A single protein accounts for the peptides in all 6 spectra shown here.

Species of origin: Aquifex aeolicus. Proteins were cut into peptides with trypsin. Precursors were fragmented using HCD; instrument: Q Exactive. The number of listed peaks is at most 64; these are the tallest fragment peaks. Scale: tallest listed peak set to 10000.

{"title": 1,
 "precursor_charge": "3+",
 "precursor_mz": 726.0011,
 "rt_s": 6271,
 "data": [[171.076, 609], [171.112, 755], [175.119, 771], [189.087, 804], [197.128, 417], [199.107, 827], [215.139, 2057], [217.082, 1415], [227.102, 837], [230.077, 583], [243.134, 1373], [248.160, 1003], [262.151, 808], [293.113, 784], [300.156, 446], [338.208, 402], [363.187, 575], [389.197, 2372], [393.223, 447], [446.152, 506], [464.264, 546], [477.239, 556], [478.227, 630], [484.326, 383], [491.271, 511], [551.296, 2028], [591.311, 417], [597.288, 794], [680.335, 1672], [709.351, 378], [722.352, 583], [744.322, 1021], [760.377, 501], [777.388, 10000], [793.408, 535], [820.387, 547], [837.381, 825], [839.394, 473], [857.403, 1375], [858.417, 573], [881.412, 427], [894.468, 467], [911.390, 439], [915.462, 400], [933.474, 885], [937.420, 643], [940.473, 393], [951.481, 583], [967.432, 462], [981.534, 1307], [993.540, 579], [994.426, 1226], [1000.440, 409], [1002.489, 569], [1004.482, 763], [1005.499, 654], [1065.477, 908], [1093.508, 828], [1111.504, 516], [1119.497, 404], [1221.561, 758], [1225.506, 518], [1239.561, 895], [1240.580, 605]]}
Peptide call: ELIEEHSLC[Carbamidomethyl]AGC[Carbamidomethyl]PESAAFR [99%]
Labelled peaks: {"y1": 175.119, "y3": 393.223, "y4": 464.264, "y5": 551.296, "y6": 680.335, "y7": 777.388, "y7 2+": 389.197, "y8": 937.420, "y9": 994.426, "y10": 1065.477, "y11": 1225.506, "y17 2+": 967.432, "b2": 243.134, "b8": 951.481, "b9": 1111.504, "b11": 1239.561, "b3-H2O": 338.208, "b7-H2O": 820.387, "b8-H2O": 933.474, "b9-H2O": 1093.508, "b11-H2O": 1221.561, "a2": 215.139, "ES-CO internal": 189.087, "PE-CO internal": 199.107, "ES internal": 217.082, "PE internal": 227.102}

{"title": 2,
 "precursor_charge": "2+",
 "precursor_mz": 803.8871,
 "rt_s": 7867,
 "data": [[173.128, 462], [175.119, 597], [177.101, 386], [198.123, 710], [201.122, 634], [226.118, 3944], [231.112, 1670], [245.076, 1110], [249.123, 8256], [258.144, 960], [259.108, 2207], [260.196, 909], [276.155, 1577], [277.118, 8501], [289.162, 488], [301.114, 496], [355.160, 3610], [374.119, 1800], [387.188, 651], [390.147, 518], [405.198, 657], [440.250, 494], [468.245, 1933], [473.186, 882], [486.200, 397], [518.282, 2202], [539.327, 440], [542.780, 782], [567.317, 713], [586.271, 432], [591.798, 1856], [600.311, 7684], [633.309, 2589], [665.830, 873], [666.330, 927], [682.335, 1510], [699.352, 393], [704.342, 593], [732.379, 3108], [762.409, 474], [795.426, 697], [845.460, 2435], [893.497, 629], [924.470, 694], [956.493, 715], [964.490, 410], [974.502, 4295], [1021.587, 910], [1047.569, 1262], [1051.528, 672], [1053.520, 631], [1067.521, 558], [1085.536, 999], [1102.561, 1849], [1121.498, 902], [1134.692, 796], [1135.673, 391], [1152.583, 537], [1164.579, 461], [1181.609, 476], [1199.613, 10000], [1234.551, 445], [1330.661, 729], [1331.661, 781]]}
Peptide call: EFMPQEIVDLEEK [99%]
Labelled peaks: {"y2": 276.155, "y3": 405.198, "y4": 518.282, "y5": 633.309, "y6": 732.379, "y7": 845.460, "y8": 974.502, "y9": 1102.561, "y10": 1199.613, "y10 2+": 600.311, "y11": 1330.661, "y11 2+": 665.830, "b2": 277.118, "y2-H2O": 258.144, "y3-H2O": 387.188, "y8-H2O": 956.493, "y9-NH3": 1085.536, "y9-H2O 2+": 542.780, "y10-H2O": 1181.609, "y10-NH3 2+": 591.798, "b2-H2O": 259.108, "b3-H2O": 390.147, "a2": 249.123, "PQ-CO internal": 198.123, "PQ internal": 226.118, "PQE internal": 355.160, "PQEI internal": 468.245, "MPQE internal": 486.200, "PQEIV internal": 567.317, "PQEIVD internal": 682.335, "y11 2+ isotope": 666.330, "y11 isotope": 1331.661}

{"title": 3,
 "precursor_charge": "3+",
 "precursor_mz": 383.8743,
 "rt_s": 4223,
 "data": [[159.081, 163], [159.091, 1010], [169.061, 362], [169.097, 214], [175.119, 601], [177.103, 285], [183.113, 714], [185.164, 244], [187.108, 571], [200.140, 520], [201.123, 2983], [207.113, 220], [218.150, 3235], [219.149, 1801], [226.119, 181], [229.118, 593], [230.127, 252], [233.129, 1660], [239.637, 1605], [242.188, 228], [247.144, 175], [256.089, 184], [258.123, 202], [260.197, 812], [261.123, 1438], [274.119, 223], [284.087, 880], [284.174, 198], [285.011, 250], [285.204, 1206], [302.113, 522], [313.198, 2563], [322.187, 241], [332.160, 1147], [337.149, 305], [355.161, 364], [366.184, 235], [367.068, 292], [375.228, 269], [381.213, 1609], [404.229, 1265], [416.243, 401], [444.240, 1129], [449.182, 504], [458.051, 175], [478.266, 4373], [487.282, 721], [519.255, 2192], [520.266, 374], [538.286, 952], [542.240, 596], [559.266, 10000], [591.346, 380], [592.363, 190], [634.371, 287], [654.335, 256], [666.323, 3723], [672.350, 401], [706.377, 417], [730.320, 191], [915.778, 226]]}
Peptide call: RGVMDLPYAK [99%]
Labelled peaks: {"y2": 218.150, "y3": 381.213, "y4": 478.266, "y4 2+": 239.637, "y5": 591.346, "y6": 706.377, "b3": 313.198, "b4": 444.240, "b5": 559.266, "b6": 672.350, "y2-H2O": 200.140, "y2-NH3": 201.123, "b5-NH3": 542.240, "b6-H2O": 654.335, "a3": 285.204, "a4": 416.243, "DL internal": 229.118, "PY-CO internal": 233.129, "PY internal": 261.123, "PYA internal": 332.160}

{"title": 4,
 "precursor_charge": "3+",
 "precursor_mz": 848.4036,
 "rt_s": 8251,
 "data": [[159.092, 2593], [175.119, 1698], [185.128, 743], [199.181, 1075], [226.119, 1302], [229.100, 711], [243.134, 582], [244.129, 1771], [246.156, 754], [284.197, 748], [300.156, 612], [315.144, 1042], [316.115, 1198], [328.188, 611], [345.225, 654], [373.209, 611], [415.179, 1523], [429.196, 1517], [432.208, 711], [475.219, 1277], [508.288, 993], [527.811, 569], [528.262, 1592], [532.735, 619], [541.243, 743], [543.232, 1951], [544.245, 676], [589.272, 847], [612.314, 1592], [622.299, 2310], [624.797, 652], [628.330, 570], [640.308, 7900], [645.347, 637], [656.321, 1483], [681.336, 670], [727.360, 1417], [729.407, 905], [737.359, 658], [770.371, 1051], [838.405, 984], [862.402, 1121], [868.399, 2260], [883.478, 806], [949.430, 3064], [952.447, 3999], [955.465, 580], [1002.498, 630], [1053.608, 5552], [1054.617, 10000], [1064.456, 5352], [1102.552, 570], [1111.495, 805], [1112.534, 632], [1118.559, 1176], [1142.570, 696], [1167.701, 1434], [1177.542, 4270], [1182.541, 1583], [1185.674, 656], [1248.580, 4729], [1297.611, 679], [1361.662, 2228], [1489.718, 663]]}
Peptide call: [Gln->pyro-Glu]-QWDKVPMWQLAIDSGC[Carbamidomethyl]HYVAR [99%]
Labelled peaks: {"y1": 175.119, "y2": 246.156, "y3": 345.225, "y4": 508.288, "y5": 645.347, "y7": 862.402, "y8": 949.430, "y8 2+": 475.219, "y9": 1064.456, "y9 2+": 532.735, "y10": 1177.542, "y10 2+": 589.272, "y11": 1248.580, "y11 2+": 624.797, "y12": 1361.662, "y12 2+": 681.336, "y13": 1489.718, "y14 2+": 838.405, "y16 2+": 952.447, "b4": 541.243, "b5": 640.308, "b6": 737.359, "b7": 868.399, "b9": 1182.541, "b5-H2O": 622.299, "a5": 612.314, "LA internal": 185.128, "PM internal": 229.100, "DK internal": 244.129, "AID internal": 300.156, "WQ internal": 315.144, "PMW internal": 415.179, "PMWQL internal": 656.321, "PMWQLA internal": 727.360, "imm W": 159.092}

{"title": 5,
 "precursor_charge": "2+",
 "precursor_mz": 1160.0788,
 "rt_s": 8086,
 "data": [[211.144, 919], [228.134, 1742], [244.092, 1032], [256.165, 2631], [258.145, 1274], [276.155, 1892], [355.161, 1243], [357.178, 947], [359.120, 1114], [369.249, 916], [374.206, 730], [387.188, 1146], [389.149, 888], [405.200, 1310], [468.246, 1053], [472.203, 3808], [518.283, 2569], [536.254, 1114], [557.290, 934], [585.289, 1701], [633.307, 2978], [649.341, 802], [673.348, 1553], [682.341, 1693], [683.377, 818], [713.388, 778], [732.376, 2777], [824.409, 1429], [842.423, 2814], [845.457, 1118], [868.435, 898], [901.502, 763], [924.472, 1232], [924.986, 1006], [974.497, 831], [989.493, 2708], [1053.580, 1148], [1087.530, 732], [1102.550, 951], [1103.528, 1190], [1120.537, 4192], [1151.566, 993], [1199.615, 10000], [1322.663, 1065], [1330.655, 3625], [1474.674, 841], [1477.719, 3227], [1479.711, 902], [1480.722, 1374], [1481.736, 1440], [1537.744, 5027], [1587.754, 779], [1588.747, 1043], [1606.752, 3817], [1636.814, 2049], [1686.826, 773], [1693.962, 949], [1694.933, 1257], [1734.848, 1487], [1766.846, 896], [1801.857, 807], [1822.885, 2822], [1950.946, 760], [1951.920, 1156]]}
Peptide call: INEDLKEFMPQEIVDLEEK [99%]
Labelled peaks: {"y2": 276.155, "y3": 405.200, "y4": 518.283, "y5": 633.307, "y6": 732.376, "y7": 845.457, "y8": 974.497, "y9": 1102.550, "y10": 1199.615, "y11": 1330.655, "y12": 1477.719, "y13": 1606.752, "y14": 1734.848, "y15 2+": 924.472, "y18 2+": 1103.528, "b2": 228.134, "b3": 357.178, "b4": 472.203, "b5": 585.289, "b6": 713.388, "b7": 842.423, "b8": 989.493, "b9": 1120.537, "b12": 1474.674, "b13": 1587.754, "b14": 1686.826, "b15": 1801.857, "y2-H2O": 258.145, "y3-H2O": 387.188, "y13-H2O": 1588.747, "b7-H2O": 824.409, "a5": 557.290, "precursor-NH3 2+": 1151.566, "NE internal": 244.092, "PQE internal": 355.161, "NED internal": 359.120, "PQEI internal": 468.246, "KEFM internal": 536.254, "PQEIVD internal": 682.341}

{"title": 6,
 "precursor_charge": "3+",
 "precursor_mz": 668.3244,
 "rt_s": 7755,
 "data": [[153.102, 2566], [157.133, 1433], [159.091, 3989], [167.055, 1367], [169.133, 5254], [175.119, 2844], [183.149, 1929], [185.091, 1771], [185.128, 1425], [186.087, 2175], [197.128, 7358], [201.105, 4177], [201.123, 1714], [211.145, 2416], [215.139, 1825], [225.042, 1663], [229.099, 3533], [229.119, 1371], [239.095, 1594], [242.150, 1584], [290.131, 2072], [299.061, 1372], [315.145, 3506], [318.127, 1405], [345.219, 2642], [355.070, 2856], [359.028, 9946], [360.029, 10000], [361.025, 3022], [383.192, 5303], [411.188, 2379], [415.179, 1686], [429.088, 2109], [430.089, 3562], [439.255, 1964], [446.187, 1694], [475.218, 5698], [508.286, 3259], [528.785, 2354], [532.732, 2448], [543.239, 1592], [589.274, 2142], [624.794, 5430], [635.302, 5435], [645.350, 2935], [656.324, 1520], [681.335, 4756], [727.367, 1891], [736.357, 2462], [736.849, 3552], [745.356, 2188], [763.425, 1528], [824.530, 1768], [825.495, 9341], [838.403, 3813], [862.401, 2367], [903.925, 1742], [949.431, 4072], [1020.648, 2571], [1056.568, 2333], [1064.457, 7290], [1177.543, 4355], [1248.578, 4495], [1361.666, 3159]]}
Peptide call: VPMWQLAIDSGC[Carbamidomethyl]HYVAR [99%]
Labelled peaks: {"y1": 175.119, "y4": 508.286, "y5": 645.350, "y7": 862.401, "y8": 949.431, "y8 2+": 475.218, "y9": 1064.457, "y9 2+": 532.732, "y10": 1177.543, "y10 2+": 589.274, "y11": 1248.578, "y11 2+": 624.794, "y12": 1361.666, "y12 2+": 681.335, "y14 2+": 838.403, "y15 2+": 903.925, "y16 3+": 635.302, "b2": 197.128, "y13-H2O 2+": 736.357, "y13-NH3 2+": 736.849, "a2": 169.133, "LA-CO internal": 157.133, "LA internal": 185.128, "PM-CO internal": 201.105, "ID-CO internal": 201.123, "PM internal": 229.099, "ID internal": 229.119, "QL internal": 242.150, "MW-CO internal": 290.131, "WQ internal": 315.145, "MW internal": 318.127, "PMW internal": 415.179, "MWQ internal": 446.187, "PMWQ internal": 543.239, "PMWQL internal": 656.324, "imm W": 159.091}

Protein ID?
Ferredoxin oxidoreductase beta subunit (forB1, O67255).

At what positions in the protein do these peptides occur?
INEDLKEFMPQEIVDLEEK (8-26), EFMPQEIVDLEEK (14-26), RGVMDLPYAK (34-43), ELIEEHSLCAGCPESAAFR (44-62), QWDKVPMWQLAIDSGCHYVAR (186-206), VPMWQLAIDSGCHYVAR (190-206).

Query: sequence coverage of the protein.
The peptides include 69 of the 286 residues of the protein (24%).